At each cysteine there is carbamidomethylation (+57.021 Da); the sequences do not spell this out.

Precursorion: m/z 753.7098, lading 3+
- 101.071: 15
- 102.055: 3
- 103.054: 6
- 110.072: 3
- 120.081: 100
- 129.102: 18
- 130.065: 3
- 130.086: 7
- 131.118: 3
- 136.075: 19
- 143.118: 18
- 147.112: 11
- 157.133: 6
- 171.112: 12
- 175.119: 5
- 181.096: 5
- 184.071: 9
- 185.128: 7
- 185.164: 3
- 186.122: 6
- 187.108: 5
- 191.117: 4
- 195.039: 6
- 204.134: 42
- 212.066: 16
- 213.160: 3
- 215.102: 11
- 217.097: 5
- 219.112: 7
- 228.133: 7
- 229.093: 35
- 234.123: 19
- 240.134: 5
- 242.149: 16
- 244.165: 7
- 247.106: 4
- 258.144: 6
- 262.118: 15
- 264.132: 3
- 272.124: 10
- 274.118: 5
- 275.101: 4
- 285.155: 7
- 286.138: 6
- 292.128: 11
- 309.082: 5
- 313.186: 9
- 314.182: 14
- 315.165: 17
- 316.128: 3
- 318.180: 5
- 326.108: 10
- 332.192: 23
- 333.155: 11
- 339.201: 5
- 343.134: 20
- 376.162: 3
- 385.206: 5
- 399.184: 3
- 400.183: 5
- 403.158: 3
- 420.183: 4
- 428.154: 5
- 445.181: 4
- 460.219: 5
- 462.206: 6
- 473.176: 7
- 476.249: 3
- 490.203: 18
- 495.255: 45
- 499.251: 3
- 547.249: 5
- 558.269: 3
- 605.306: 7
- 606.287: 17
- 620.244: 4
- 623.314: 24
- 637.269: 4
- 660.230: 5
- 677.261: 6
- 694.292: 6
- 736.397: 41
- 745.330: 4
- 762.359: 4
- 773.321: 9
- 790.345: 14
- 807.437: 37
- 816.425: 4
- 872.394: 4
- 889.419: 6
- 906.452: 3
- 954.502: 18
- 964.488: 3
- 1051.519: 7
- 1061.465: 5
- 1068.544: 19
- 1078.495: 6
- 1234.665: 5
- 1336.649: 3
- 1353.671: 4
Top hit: NNNFFGLVDGLNFALQYQGK
Conf.: almost certain, 99%
Not ruled out: none found
Modifications: none | Formula: C104H151N27O30 | Calculated mass: 2258.1120 Da | Mass error: -2.0 ppm | Matched intensity: 83% | Bond coverage: 16 of 19 | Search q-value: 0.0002 | Observed mass: 2258.108 Da | Residues whose order the peaks leave open: L7-V8, D9-G10
Explained peaks: [(120.08, "Imm-F"), (495.26, "y(4)"), (204.13, "y(2)"), (736.40, "y(6)"), (807.44, "y(7)"), (229.09, "b(2)"), (623.31, "y(5)"), (332.19, "y(3)"), (343.13, "b(3)"), (1068.54, "y(9)"), (136.08, "Imm-Y"), (234.12, "int. NF-CO"), (954.50, "y(8)"), (129.10, "y(1)-H2O"), (490.20, "b(4)"), (143.12, "int. GL-CO"), (606.29, "y(5)-NH3"), (315.17, "y(3)-NH3"), (242.15, "int. LQ"), (212.07, "b(2)-NH3"), (262.12, "int. NF"), (101.07, "Imm-Q"), (790.35, "b(7)-NH3"), (314.18, "y(3)-H2O"), (171.11, "int. GL"), (292.13, "int. QY"), (215.10, "int. VD"), (147.11, "y(1)"), (333.16, "int. NFA"), (272.12, "int. VDG"), (326.11, "b(3)-NH3"), (313.19, "int. ALQ"), (228.13, "int. LN"), (185.13, "int. AL"), (285.16, "int. GLN"), (1051.52, "y(9)-NH3"), (219.11, "int. FA"), (473.18, "b(4)-NH3"), (130.09, "y(1)-NH3"), (694.29, "b(6)"), (286.14, "int. DGL"), (186.12, "y(2)-H2O"), (889.42, "b(8)-NH3"), (157.13, "int. AL-CO"), (677.26, "b(6)-NH3"), (462.21, "a(4)"), (1078.50, "b(10)"), (400.18, "int. DGLN"), (318.18, "int. FGL"), (1061.47, "b(10)-NH3"), (187.11, "y(2)-NH3"), (385.21, "int. GLVD"), (191.12, "int. FA-CO"), (637.27, "b(5)"), (1353.67, "y(12)"), (620.24, "b(5)-NH3"), (185.16, "int. LV-CO"), (906.45, "b(8)"), (476.25, "int. ALQY"), (1336.65, "y(12)-NH3"), (376.16, "int. NNF"), (264.13, "int. QY-CO"), (213.16, "int. LV")]

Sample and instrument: Cleaved with trypsin. The fragmentation method was HCD, and the measurements were made on Q Exactive HF.